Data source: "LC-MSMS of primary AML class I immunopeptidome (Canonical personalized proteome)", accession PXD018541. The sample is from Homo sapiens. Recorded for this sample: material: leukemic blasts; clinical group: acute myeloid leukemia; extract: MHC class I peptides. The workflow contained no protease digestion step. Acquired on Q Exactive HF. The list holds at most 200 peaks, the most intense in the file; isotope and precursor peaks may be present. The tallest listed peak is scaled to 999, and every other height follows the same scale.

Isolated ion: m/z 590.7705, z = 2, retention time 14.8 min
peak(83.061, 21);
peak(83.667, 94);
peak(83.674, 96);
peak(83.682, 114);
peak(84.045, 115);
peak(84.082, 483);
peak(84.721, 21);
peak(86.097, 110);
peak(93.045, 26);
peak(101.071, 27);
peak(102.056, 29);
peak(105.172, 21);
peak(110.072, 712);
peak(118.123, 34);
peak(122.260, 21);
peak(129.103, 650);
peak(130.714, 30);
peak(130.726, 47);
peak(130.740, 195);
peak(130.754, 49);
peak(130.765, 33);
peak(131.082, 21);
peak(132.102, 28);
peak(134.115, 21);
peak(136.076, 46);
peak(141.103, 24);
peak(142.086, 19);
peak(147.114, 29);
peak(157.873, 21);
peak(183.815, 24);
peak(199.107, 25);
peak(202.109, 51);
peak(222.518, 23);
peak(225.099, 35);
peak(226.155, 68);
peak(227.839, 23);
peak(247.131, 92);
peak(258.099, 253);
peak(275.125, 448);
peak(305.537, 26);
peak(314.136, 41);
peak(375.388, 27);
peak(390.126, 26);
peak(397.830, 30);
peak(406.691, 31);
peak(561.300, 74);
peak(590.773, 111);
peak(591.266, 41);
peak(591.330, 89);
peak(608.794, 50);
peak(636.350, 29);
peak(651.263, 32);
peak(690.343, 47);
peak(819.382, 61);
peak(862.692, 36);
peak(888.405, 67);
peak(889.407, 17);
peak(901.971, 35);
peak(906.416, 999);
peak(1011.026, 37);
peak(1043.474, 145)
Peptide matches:
1) HHSEEGRDTL (0.99)
Modifications: none; Elemental formula: C47H73N17O19; Calculated monoisotopic mass: 1179.5269 Da; Precursor error: -0.4 ppm; Matched intensity: 50%; Bond coverage: 6 of 9; Protein match: E3 ubiquitin-protein ligase Praja-2 (PJA2, O43164); Protein positions: 123-132; Protein's organism: Homo sapiens; Measured neutral mass: 1179.526 Da; Stretches of unproven order: G6-T9
Identified fragments:
- imm. E-H2O, 84.045
- imm. L/I, 86.097
- imm. E, 102.056
- imm. H, 110.072
- y1, 132.102
- HS internal, 225.099
- a2, 247.131
- b2, 275.125
- y5, 561.300
- precursor++, 590.773
- y6, 690.343
- y7, 819.382
- y8-H2O, 888.405
- y8-H2O M+1, 889.407
- y8, 906.416
- y9, 1043.474